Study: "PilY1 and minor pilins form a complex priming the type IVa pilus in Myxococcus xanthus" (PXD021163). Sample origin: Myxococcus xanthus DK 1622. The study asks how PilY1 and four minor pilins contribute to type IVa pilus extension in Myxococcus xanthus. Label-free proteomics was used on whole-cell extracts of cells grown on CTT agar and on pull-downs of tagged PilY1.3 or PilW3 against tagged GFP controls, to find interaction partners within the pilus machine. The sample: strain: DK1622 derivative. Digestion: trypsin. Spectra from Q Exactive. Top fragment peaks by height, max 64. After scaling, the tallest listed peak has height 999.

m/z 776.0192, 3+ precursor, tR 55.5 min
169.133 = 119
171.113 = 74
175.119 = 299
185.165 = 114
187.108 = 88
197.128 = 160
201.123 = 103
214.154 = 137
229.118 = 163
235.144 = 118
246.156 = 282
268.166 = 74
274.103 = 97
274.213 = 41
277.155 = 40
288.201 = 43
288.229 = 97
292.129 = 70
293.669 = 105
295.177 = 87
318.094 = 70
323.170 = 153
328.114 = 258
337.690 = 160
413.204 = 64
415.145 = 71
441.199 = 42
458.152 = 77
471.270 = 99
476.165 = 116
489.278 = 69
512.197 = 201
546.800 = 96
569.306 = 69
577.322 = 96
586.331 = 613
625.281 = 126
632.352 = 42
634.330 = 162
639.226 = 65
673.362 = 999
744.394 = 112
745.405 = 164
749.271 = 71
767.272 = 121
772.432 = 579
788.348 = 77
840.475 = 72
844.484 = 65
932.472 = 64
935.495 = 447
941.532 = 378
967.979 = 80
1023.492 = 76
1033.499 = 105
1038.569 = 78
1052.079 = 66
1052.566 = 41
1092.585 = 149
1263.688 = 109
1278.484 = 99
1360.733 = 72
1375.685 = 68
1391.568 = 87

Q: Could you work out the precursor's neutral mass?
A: 2325.036 Da, calculated as (m/z − 1.00728) × 3.

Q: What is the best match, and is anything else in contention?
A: SADSDYQPSPDDIYVSPSQVR (almost certain)

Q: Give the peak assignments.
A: 175.119 (y1+); 489.278 (y4+); 586.331 (y5+); 293.669 (y5++); 673.362 (y6+); 772.432 (y7+); 935.495 (y8+); 1375.685 (y12+); 274.103 (b3+); 476.165 (b5+); 639.226 (b6+); 1278.484 (b12+); 1391.568 (b13+); 471.270 (y4-H2O+); 569.306 (y5-NH3+); 458.152 (b5-H2O+); 749.271 (b7-H2O+); 187.108 (int(VS)); 201.123 (int(DI-CO)); 229.118 (int(DI)); 277.155 (int(IY)); 292.129 (int(YQ)); 318.094 (int(DSD)); 328.114 (int(PDD)); 415.145 (int(SPDD)); 441.199 (int(PDDI)); 512.197 (int(PSPDD)); 625.281 (int(PSPDDI))

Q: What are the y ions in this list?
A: y1, y4, y5, y6, y7, y8 and y12.

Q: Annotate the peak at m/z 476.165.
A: m/z 476.165 is due to b5+, that is, the first 5 residues (SADSD), charge 1+.

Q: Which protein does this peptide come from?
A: Transcription termination factor Rho (rho, Q1D0P8), residues 70 to 90.

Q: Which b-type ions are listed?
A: b3, b5, b6, b12 and b13.